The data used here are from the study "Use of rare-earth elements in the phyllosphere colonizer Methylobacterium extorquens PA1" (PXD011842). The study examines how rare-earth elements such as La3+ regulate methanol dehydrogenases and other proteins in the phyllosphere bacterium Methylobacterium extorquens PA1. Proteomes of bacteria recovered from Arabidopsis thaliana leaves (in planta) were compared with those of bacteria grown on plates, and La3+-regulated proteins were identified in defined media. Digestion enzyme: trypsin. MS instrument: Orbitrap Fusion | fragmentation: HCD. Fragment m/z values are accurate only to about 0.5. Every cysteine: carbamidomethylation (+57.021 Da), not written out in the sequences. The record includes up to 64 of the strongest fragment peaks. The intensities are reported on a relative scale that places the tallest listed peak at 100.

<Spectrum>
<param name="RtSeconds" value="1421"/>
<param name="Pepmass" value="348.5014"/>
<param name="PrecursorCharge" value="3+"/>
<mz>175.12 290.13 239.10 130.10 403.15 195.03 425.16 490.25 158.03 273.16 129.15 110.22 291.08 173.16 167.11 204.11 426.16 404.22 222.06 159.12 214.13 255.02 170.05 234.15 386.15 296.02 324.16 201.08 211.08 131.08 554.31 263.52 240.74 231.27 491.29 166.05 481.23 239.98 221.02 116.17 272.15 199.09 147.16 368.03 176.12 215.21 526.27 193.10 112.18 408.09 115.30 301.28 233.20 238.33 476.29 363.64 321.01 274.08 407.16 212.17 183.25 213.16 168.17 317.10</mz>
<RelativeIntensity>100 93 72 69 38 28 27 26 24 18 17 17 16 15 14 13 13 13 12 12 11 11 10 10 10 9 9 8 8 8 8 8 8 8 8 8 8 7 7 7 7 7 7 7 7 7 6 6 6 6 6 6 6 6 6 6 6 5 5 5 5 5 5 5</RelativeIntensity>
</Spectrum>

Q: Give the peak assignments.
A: y1 +R (175.12), y2 +D (290.13), y4 +SL (490.25), b2 +TH (239.10), b3 +W (425.16), b4 +E (554.31), y1-17 (158.03), y2-18 (272.15), y3-17 (386.15), b3-18 (407.16), a2 (211.08), y3 or y6^2 (403.15), immonium W (159.12), y4+i (491.29)

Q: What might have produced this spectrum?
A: THWESLDR
Match confidence: 0.99

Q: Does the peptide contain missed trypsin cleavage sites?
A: No missed sites.

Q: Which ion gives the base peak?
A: For m/z 175.12, the assignment is y1: the last residue (R), charge 1+.